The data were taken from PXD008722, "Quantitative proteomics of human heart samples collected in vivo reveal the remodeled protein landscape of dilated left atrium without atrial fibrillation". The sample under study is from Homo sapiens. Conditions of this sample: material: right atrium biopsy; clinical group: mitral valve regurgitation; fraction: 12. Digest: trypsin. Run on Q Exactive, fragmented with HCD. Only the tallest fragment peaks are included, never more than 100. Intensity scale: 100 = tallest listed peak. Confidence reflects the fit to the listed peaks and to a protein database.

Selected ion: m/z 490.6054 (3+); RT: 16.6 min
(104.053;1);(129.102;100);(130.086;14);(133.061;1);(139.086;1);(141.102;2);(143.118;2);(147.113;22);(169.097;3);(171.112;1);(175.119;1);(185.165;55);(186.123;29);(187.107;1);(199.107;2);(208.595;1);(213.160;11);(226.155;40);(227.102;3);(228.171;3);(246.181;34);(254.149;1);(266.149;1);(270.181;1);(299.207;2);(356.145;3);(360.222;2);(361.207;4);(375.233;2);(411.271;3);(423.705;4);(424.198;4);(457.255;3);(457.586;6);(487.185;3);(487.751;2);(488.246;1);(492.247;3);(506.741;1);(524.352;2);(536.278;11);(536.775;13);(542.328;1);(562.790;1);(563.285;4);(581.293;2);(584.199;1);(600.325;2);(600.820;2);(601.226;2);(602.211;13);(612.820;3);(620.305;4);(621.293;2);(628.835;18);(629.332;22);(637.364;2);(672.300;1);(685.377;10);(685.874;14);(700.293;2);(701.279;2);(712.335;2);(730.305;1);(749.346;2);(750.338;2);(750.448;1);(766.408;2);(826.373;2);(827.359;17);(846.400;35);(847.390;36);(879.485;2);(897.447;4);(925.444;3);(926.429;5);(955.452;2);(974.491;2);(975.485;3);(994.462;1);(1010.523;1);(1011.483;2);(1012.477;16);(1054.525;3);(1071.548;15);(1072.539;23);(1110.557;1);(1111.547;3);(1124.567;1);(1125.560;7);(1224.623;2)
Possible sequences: {"VLGKPKPEEMN(deam)VK": 0.99}
Monoisotopic mass: 1468.7960 Da
Precursor mass error: -1.1 ppm
Explained intensity: 59%
Cleavages seen: 12 of 12
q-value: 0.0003
Observed mass: 1468.794 Da
Fragment annotation: 147.113 -> y1, 246.181 -> y2, 361.207 -> y3, 492.247 -> y4, 621.293 -> y5, 750.338 -> y6, 847.390 -> y7, 424.198 -> y7 2+, 975.485 -> y8, 488.246 -> y8 2+, 1072.539 -> y9, 536.775 -> y9 2+, 600.820 -> y10 2+, 629.332 -> y11 2+, 685.874 -> y12 2+, 457.586 -> y12 3+, 213.160 -> b2, 270.181 -> b3, 1224.623 -> b11, 612.820 -> b11 2+, 129.102 -> y1-H2O, 130.086 -> y1-NH3, 228.171 -> y2-H2O, 1054.525 -> y9-H2O, 185.165 -> a2, 299.207 -> LGK internal, 356.145 -> PEE internal, 411.271 -> GKPK internal, 487.185 -> PEEM internal, 581.293 -> PKPEE internal, 602.211 -> PEEMN(deam) internal, 701.279 -> PEEMN(deam)V internal, 712.335 -> PKPEEM internal, 104.053 -> M immonium